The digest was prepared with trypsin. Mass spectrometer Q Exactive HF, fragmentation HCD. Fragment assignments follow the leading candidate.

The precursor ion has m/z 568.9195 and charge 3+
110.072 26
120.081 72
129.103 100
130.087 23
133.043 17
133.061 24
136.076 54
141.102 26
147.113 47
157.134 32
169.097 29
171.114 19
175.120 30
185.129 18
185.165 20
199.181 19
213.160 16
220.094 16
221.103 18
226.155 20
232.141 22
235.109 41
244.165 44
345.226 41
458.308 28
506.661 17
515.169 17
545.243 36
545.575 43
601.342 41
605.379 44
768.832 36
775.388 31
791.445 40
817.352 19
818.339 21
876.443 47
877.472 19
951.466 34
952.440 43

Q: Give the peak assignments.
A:
y1 +R 175.12
y2 +G 232.14
y3 +I 345.23
y4 +I 458.31
y5 +F 605.38
y7 +GE 791.45
y8 +C[+57.0215] 951.47
y12++ 768.83
y13++ +P 817.35
y13+++ 545.24
b2 +AP 169.10
a2 141.10
immonium H 110.07
immonium F 120.08
immonium C(cam) 133.04
y13+++ isotope 545.58

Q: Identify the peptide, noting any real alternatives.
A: APC[+57.0215]C[+57.0215]HQC[+57.0215]GEFIIGR
Confidence: 99%